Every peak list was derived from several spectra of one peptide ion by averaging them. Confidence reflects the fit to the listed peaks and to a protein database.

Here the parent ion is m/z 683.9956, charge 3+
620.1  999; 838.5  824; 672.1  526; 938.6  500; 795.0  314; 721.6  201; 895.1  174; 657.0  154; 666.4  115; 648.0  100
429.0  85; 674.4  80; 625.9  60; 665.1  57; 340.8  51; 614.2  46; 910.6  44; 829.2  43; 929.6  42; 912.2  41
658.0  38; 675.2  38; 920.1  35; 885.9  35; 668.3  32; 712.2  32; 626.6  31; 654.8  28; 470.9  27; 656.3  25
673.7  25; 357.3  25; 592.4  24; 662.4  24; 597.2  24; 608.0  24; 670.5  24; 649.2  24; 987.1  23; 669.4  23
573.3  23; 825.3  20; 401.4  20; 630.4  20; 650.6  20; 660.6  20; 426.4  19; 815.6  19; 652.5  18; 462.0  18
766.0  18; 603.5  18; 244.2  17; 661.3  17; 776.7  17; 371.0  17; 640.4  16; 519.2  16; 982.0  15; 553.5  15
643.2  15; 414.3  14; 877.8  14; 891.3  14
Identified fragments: 401.4 = y3 | 657.0 = y11++ | 721.6 = y12++ | 795.0 = y13++ | 838.5 = y14++ | 895.1 = y15++ | 825.3 = b15++ | 648.0 = y11-H2O++ | 938.6 = y16++ or b17++
Proposed peptides:
1. SSSLSFEENELSHSDLLR (99%)
Chemical formula: C86H136N24O34
Monoisotopic mass: 2048.9651 Da
Intensity explained: 42%
Bond coverage: 6 of 17
Source protein: AP-3 complex subunit beta (apl6, O13939)
Organism: Schizosaccharomyces pombe
Stretches of unproven order: E8-D15, L16-R18

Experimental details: The sample analysed here came from Schizosaccharomyces pombe. The fragmentation method was CID. The fragment scans are low resolution (about ±0.5 m/z).